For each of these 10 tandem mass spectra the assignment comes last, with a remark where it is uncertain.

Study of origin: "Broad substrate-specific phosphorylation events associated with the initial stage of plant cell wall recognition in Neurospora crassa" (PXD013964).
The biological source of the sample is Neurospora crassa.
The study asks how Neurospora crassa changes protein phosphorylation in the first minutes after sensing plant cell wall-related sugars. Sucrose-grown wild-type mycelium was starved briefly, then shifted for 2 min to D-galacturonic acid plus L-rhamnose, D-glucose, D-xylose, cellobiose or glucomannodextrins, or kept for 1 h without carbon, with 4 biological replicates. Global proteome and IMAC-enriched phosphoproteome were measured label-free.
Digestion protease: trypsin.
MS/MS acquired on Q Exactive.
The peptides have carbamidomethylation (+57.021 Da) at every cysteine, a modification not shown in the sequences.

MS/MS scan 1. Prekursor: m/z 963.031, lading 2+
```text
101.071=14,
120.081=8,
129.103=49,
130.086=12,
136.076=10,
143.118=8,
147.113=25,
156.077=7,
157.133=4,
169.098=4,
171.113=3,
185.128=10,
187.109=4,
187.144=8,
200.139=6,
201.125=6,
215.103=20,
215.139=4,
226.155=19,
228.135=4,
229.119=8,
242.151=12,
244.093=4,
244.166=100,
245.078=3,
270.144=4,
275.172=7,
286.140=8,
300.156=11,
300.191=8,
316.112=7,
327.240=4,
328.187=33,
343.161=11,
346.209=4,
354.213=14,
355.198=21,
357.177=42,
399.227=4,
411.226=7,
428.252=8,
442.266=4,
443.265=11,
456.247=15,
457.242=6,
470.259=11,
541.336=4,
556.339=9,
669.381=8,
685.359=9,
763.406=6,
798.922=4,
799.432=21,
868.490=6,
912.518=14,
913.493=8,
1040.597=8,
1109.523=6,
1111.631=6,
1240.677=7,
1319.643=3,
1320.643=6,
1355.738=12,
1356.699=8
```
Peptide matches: {"VDLAGIDEAKINEIAQPK at M+1": "99%"}
Taxon: Neurospora crassa; Observed mass: 1924.047 Da (M+1 peak)
Identified fragments: 101.071 immonium Q; 129.103 y1-H2O; 130.086 y1-NH3; 143.118 int GI-CO; 147.113 y1; 157.133 int LA-CO; 171.113 int GI; 185.128 int LA; 187.109 a2; 200.139 int AK; 201.125 int DL-CO; 215.103 b2; 226.155 y2-H2O; 228.135 int IN; 229.119 int DL; 242.151 int LAG; 244.093 int NE; 244.166 y2; 245.078 int DE; 286.140 int GID; 300.156 int DLA; 300.191 a3; 316.112 int DEA; 328.187 b3; 354.213 y3-H2O; 355.198 y3-NH3; 357.177 int INE; 399.227 b4; 428.252 a5; 442.266 int EAKI; 443.265 y4; 456.247 b5; 470.259 int INEI; 556.339 y5; 763.406 y14++; 798.922 y15++; 799.432 y7; 912.518 y8; 1040.597 y9; 1111.631 y10; 1240.677 y11; 1355.738 y12

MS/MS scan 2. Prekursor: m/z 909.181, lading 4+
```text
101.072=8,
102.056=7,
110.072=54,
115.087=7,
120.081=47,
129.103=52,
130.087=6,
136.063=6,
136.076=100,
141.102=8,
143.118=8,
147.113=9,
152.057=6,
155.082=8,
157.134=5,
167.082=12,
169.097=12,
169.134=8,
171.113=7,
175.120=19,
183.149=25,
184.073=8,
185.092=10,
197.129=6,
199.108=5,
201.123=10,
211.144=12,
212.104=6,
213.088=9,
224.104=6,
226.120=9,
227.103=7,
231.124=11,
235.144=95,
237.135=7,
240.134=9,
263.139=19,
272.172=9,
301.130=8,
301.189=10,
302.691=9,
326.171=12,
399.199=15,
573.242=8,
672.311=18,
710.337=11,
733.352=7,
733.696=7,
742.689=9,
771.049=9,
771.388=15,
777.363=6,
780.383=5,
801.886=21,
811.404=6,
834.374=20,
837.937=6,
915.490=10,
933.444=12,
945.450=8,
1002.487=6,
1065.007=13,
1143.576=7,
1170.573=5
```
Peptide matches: {"YVPDDDASRAPYGPIKHPGDIGS[+79.9663]PIVGSGSFHVGS at M+2": "25%", "YVPDDDAS[+79.9663]RAPYGPIKHPGDIGSPIVGSGSFHVGS at M+2": "15%", "YVPDDDASRAPY[+79.9663]GPIKHPGDIGSPIVGSGSFHVGS at M+2": "15%"}
The doubt is over which residue is modified.
Observed mass: 3632.695 Da (M+2 peak)
Identified fragments (top candidate): 110.072 immonium H; 120.081 immonium F; 136.076 immonium Y; 141.102 int AP-CO; 143.118 int IG-CO; 155.082 int GP; 169.097 int AP; 169.134 int VP-CO; 171.113 int IG; 183.149 int PI-CO; 185.092 int PD-CO; 197.129 int VP; 211.144 int PI; 213.088 int PD; 235.144 a2; 237.135 int HV; 263.139 b2; 399.199 y4; 672.311 y20+++; 834.374 y9; 933.444 y10; 1143.576 y12

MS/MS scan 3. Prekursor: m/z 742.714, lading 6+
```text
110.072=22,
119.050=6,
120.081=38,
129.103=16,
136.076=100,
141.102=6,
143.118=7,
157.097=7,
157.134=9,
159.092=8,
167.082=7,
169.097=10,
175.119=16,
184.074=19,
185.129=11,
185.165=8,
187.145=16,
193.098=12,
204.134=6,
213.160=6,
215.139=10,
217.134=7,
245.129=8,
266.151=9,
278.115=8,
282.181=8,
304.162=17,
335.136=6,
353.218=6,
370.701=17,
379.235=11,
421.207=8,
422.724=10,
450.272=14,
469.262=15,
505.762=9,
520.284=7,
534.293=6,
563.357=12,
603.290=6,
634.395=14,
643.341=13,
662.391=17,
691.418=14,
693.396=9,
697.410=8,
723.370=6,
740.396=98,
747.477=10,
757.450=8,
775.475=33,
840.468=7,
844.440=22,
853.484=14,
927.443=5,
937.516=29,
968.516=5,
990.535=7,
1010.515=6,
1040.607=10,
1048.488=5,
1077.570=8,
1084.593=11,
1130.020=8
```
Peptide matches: {"KISLYGIPPALALAGYNAYTLYNEHWEHWSHLPPLEER at M+2": "70%", "KISLYGIPPALALAGYN[+0.9840]AYTLYNEHWEHWSHLPPLEER at M+1": "20%"}
The 1 Da shift has two readings: isotope or deamidation.
Taxon: Neurospora crassa; Observed mass: 4450.240 Da (M+2 peak)
Identified fragments (top candidate): 110.072 immonium H; 136.076 immonium Y; 141.102 int PA-CO; 157.134 int AL-CO; 159.092 immonium W; 169.097 int PA; 175.119 y1; 185.129 int AL; 187.145 int TL-CO; 215.139 int TL; 266.151 int PPA; 278.115 int YN; 282.181 int PAL; 304.162 y2; 335.136 int GYN; 353.218 int PALA; 370.701 y6++; 379.235 b7-H2O++; 421.207 int SLYG; 450.272 int PPALA; 563.357 int PPALAL; 634.395 a6; 643.341 y5; 662.391 b6; 723.370 y6-NH3; 740.396 y6; 747.477 a7; 757.450 b7-H2O; 775.475 b7; 853.484 y7; 990.535 y8; 1040.607 b10; 1048.488 y16++; 1077.570 y9; 1130.020 y17++

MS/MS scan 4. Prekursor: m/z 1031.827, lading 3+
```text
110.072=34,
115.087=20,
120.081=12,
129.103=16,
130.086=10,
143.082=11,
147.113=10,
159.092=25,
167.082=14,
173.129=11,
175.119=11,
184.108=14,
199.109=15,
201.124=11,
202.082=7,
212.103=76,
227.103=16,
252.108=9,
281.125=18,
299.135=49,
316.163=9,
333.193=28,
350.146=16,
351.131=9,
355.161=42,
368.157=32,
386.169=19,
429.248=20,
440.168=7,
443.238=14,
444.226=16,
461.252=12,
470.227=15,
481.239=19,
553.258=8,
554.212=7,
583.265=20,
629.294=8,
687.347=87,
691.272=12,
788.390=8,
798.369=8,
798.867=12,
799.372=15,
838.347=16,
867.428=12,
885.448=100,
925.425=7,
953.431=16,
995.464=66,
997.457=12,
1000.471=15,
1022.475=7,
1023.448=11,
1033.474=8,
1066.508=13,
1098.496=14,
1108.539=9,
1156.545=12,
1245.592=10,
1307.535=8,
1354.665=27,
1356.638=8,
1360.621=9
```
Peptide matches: {"AAPNSSIFLFHACAHNPTGVDPTPEQWK at M+1": "50%", "AAPN[+0.9840]SSIFLFHACAHNPTGVDPTPEQWK": "25%", "AAPNSSIFLFHACAHN[+0.9840]PTGVDPTPEQWK": "15%"}
The 1 Da shift has two readings: isotope or deamidation.
Taxon: Neurospora crassa; Observed mass: 3092.459 Da (M+1 peak)
Identified fragments (top candidate): 110.072 immonium H; 115.087 a2; 120.081 immonium F; 129.103 y1-H2O; 130.086 y1-NH3; 143.082 b2; 147.113 y1; 159.092 immonium W; 281.125 int PNS-H2O; 299.135 int PNS; 316.163 y2-NH3; 333.193 y2; 355.161 int PEQ; 386.169 int PNSS; 443.238 y3-H2O; 444.226 y3-NH3; 461.252 y3; 470.227 int PTGVD; 687.347 y5; 788.390 b8; 867.428 y7-H2O; 885.448 y7; 1000.471 y8; 1354.665 y12

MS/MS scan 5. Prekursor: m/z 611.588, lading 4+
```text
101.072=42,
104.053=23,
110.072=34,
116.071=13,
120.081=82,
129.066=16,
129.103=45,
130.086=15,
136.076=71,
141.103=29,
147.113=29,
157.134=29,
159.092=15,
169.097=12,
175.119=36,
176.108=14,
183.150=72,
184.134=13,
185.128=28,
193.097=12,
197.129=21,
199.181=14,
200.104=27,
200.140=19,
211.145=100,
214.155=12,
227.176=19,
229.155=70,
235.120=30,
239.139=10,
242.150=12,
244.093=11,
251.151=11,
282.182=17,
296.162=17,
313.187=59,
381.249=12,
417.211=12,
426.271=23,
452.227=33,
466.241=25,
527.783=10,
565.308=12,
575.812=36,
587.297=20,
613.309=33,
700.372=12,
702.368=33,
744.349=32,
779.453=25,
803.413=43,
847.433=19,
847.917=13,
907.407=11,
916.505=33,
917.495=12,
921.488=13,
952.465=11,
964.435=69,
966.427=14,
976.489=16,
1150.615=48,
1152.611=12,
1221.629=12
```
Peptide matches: {"LAQLLPLASDQAAPHLTHIGYGR at M+1": "95%"}
Taxon: Neurospora crassa; Observed mass: 2442.323 Da (M+1 peak)
Identified fragments: 101.072 immonium Q; 110.072 immonium H; 136.076 immonium Y; 157.134 a2; 175.119 y1; 185.128 b2; 282.182 int PLA; 296.162 b3-NH3; 313.187 b3; 426.271 b4; 452.227 y4; 565.308 y5; 575.812 y10++; 702.368 y6; 803.413 y7; 847.433 y16++; 916.505 y8; 1150.615 y10; 1221.629 y11

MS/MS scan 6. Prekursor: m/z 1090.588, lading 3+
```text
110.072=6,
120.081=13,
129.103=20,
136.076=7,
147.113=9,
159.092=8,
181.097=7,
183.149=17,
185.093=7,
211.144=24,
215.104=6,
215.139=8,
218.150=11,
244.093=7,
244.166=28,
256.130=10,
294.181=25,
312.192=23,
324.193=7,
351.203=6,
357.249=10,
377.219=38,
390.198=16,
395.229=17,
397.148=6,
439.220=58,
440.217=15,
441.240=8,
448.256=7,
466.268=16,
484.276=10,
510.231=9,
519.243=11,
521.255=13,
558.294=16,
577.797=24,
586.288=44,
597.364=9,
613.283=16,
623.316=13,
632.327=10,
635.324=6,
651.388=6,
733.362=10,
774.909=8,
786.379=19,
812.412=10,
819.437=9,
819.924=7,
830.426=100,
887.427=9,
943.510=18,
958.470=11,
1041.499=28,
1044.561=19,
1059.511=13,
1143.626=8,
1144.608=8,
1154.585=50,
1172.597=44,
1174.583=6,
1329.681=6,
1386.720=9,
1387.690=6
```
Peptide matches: {"HGSDILYTATIPLTTAILGGEVTIPTLEGDAK at M+2": "99%"}
Taxon: Neurospora crassa; Observed mass: 3268.742 Da (M+2 peak)
Identified fragments: 110.072 immonium H; 129.103 y1-H2O; 136.076 immonium Y; 147.113 y1; 183.149 int IP-CO; 211.144 int IP; 215.139 int TI; 218.150 y2; 244.093 int GGE; 294.181 int TIP-H2O; 312.192 int TIP; 390.198 y4; 397.148 b4; 484.276 int PLTTA; 510.231 b5; 519.243 y5; 521.255 b10-H2O++; 577.797 b11-H2O++; 597.364 int PLTTAI; 613.283 int PTLEGD; 623.316 b6; 632.327 y6; 635.324 b12++; 786.379 b7; 812.412 y8-H2O; 819.437 b16-H2O++; 830.426 y8; 887.427 b8; 943.510 y9; 958.470 b9; 1041.499 b10-H2O; 1044.561 y10; 1059.511 b10; 1143.626 y11; 1144.608 a11; 1154.585 b11-H2O; 1172.597 b11; 1329.681 y13; 1386.720 y14

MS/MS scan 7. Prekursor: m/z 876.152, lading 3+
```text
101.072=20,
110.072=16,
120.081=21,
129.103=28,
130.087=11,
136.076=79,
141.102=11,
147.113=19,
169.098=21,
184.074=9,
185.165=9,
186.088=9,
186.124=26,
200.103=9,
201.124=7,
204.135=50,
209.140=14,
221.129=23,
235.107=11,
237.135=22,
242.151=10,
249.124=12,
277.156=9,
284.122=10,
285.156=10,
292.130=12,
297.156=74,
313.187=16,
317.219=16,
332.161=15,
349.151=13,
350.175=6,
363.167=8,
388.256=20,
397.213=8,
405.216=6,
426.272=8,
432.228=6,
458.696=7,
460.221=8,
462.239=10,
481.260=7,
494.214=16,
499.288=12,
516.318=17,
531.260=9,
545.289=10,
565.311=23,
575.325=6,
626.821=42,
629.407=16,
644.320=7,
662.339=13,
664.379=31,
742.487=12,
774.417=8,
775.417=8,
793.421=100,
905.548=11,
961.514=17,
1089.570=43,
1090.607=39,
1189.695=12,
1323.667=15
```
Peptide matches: {"HVSLQVEPAQYAIVGQYLIQAIGK at M+1": "99%"}
Taxon: Neurospora crassa; Observed mass: 2625.434 Da (M+1 peak)
Identified fragments: 101.072 immonium Q; 110.072 immonium H; 129.103 y1-H2O; 130.087 y1-NH3; 136.076 immonium Y; 141.102 int PA-CO; 147.113 y1; 169.098 int PA; 186.088 int GQ; 186.124 y2-H2O; 200.103 int AQ; 201.124 int SL; 204.135 y2; 209.140 a2; 235.107 int YA; 237.135 b2; 242.151 int LQ; 277.156 int YL; 285.156 int VGQ; 292.130 int QY; 297.156 int PAQ; 313.187 int IQA; 317.219 y3; 349.151 int GQY; 363.167 int AQY; 388.256 y4; 397.213 b7++; 405.216 int QYL; 426.272 int LIQA; 460.221 int PAQY; 462.239 int GQYL; 481.260 b9++; 499.288 y5-NH3; 516.318 y5; 531.260 int PAQYA; 545.289 b10++; 565.311 b5; 626.821 b11++; 662.339 b12++; 664.379 b6; 742.487 y7; 775.417 b7-H2O; 793.421 b7; 905.548 y8; 961.514 b9; 1089.570 b10; 1189.695 y11; 1323.667 b12

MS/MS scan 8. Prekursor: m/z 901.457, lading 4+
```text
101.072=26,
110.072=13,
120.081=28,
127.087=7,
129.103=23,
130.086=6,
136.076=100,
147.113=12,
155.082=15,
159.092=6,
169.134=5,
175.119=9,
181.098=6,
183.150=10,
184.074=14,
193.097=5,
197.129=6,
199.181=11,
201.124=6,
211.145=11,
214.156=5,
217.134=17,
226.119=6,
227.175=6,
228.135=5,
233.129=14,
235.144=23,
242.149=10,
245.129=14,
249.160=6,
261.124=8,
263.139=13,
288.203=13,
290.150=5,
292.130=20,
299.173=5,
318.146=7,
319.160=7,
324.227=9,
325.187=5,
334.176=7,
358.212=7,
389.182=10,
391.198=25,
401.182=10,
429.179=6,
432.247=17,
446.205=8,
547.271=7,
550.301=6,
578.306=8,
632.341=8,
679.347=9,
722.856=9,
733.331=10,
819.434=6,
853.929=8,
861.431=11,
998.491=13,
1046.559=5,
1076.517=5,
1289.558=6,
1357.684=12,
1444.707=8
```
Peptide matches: {"VYQIGAPFLGYLQGPYQYVSPYVHKADDLGDK at M+1": "85%"}
Taxon: Neurospora crassa; Observed mass: 3601.799 Da (M+1 peak)
Identified fragments: 101.072 immonium Q; 110.072 immonium H; 120.081 immonium F; 127.087 int GP-CO; 129.103 y1-H2O; 130.086 y1-NH3; 136.076 immonium Y; 147.113 y1; 155.082 int GP; 214.156 int QI-CO; 226.119 int GAP; 233.129 int PY-CO; 235.144 a2; 242.149 int QI; 245.129 b2-H2O; 261.124 int PY; 263.139 b2; 292.130 int YQ; 299.173 int QIG; 318.146 int GPY; 319.160 y3; 334.176 int LGY; 358.212 int PFL; 389.182 int PYQ; 391.198 b3; 432.247 y4; 446.205 int QGPY; 547.271 y5; 632.341 b6; 679.347 y12++; 722.856 y13++; 733.331 y7; 853.929 y15++; 861.431 y8; 998.491 y9; 1046.559 b10; 1076.517 y19++; 1357.684 y12; 1444.707 y13

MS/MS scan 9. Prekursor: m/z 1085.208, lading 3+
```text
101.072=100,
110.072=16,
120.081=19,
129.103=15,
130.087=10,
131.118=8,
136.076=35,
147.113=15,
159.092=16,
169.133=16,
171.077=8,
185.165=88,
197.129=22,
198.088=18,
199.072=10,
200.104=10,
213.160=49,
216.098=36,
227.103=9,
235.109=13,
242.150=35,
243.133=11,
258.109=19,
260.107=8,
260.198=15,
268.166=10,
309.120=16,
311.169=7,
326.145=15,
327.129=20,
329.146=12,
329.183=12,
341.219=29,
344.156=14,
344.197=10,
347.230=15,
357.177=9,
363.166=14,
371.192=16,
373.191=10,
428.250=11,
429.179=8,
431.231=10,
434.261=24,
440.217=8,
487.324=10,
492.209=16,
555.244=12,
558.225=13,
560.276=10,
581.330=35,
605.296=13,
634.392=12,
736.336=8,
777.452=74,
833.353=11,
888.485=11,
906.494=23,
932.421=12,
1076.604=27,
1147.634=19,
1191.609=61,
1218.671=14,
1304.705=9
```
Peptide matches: {"VLQSQLDLWMAEHGDFYAAGIEPVFSSLK at M+2": "85%"}
Taxon: Neurospora crassa; Observed mass: 3252.602 Da (M+2 peak)
Identified fragments: 101.072 immonium Q; 110.072 immonium H; 120.081 immonium F; 129.103 y1-H2O; 130.087 y1-NH3; 136.076 immonium Y; 147.113 y1; 159.092 immonium W; 169.133 int PV-CO; 185.165 a2; 197.129 int PV; 198.088 int QS-H2O; 200.104 int AAG; 213.160 b2; 216.098 int QS; 227.103 int EP; 235.109 int YA; 242.150 int LQ; 243.133 int IE; 260.198 y2; 311.169 int LQS-H2O; 326.145 int QSQ-H2O; 329.183 int LQS; 341.219 b3; 344.156 int QSQ; 344.197 int PVF; 347.230 y3; 357.177 int QLD; 363.166 int YAAG; 371.192 int AGIE; 428.250 b4; 431.231 int PVFS; 434.261 y4; 581.330 y5; 777.452 y7; 888.485 y8-H2O; 906.494 y8; 1076.604 y10; 1147.634 y11; 1218.671 y12

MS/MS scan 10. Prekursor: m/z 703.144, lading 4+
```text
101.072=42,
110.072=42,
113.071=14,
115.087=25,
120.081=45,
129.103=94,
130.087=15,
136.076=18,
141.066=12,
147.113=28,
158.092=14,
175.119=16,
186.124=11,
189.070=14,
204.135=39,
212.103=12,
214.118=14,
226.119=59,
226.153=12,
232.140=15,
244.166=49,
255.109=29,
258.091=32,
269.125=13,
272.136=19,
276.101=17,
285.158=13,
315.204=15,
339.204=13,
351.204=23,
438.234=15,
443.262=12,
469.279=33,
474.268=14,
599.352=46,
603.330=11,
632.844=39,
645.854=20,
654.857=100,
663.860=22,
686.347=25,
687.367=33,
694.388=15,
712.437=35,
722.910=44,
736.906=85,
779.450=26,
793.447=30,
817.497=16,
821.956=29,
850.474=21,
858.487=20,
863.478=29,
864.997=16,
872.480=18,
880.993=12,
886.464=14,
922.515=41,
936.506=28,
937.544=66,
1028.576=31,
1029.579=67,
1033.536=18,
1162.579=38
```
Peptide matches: {"DRPGSFLYIRPAVIGTQPQLGVQAPK at M+1": "98%"}
Taxon: Neurospora crassa; Observed mass: 2808.547 Da (M+1 peak)
Identified fragments: 101.072 immonium Q; 120.081 immonium F; 129.103 y1-H2O; 130.087 y1-NH3; 136.076 immonium Y; 147.113 y1; 226.153 y2-H2O; 244.166 y2; 255.109 b2-NH3; 272.136 b2; 285.158 int GVQ; 315.204 y3; 339.204 int PQL; 443.262 y4; 469.279 y9++; 599.352 y6; 603.330 b10++; 687.367 b12++; 712.437 y7; 736.906 b13++; 793.447 b14++; 821.956 b15++; 863.478 b16-H2O++; 872.480 b16++; 936.506 b17++; 937.544 y9